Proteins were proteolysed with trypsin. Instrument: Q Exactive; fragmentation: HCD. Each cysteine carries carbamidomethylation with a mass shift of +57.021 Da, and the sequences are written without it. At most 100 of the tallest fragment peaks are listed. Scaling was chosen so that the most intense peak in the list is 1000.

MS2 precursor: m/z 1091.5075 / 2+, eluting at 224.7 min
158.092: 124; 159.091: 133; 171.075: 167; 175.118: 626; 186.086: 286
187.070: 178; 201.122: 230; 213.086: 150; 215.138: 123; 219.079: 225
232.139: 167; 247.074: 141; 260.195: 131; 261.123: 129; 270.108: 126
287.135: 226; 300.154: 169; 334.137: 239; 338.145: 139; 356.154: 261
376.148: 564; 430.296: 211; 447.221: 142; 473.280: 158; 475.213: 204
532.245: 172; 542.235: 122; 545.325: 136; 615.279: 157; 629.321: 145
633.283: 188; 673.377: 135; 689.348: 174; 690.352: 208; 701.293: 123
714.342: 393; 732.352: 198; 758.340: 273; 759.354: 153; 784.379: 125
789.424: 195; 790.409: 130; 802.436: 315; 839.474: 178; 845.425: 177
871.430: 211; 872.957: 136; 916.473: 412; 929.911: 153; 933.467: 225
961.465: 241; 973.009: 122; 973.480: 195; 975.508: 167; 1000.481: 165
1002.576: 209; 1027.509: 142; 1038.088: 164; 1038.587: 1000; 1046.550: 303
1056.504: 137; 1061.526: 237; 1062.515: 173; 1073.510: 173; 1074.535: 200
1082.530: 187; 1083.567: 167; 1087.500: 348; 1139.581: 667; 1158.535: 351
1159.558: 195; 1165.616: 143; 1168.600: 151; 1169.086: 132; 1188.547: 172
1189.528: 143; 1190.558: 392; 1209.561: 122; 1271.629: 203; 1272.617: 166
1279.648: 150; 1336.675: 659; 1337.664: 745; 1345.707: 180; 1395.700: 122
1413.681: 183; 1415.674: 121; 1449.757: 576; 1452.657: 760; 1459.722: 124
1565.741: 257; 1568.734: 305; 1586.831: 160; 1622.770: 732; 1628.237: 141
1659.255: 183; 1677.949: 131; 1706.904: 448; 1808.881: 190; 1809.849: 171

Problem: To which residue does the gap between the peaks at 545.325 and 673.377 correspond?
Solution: For a gap of 128.052, the match is glutamine (Q), with residue mass 128.059.

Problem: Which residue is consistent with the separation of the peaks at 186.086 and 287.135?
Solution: Between the peaks lies a gap of 101.049, matching threonine (T), for which the residue mass is 101.048.

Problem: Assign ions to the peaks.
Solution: y2 = 260.195 | y4 = 430.296 | y5 = 545.325 | y6 = 673.377 | y7 = 802.436 | y8 = 933.467 | y9 = 1061.526 | y10 = 1190.558 | y12 = 1452.657 | y13 = 1565.741 | y14 = 1622.770 | y15 = 1808.881 | b2 = 186.086 | b3 = 287.135 | b3-NH3 = 270.108 | b4-H2O = 356.154 | b5-H2O = 542.235 | a2 = 158.092 | imm W = 159.091

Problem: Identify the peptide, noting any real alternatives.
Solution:
1) NATSWGIDFEQMEQDGLLK (confidence 99%)

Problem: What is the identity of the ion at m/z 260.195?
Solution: That peak, m/z 260.195, is y2: the last 2 residues (LK), charge 1+.

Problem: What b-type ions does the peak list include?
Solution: b2 and b3.

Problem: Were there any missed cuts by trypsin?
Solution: Zero missed sites.